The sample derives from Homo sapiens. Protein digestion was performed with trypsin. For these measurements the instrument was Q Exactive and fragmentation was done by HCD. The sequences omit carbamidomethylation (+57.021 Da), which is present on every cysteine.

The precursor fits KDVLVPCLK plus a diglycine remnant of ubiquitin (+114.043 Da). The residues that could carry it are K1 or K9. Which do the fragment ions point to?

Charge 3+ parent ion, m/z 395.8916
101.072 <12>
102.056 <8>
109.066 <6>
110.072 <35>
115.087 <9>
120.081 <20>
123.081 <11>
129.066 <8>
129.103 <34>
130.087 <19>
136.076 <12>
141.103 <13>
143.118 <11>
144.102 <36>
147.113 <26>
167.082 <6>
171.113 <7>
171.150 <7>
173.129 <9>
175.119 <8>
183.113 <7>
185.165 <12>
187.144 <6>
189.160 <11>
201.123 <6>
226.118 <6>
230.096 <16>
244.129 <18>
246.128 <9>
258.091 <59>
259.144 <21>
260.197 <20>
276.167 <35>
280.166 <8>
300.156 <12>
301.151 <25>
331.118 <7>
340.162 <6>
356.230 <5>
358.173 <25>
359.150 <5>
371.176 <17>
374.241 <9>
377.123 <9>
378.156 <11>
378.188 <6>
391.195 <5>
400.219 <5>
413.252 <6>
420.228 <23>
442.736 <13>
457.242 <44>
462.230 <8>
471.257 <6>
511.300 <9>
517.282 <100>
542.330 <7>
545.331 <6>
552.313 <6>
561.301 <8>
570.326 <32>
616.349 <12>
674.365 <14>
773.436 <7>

Ion evidence (b3 at 457.242, y4 at 517.282 and b4 at 570.326) fits K1, not K9. The peptide is K(gg)DVLVPCLK; the site is K1.

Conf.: probable
Assignments: 517.282 y4, 457.242 b3, 129.103 y1-H2O, 570.326 b4, 147.113 y1, 358.173 b2, 420.228 y3, 259.144 y4++, 260.197 y2, 130.087 y1-NH3, 371.176 internal PCL, 616.349 y5, 542.330 a4, 552.313 b4-H2O, 340.162 b2-H2O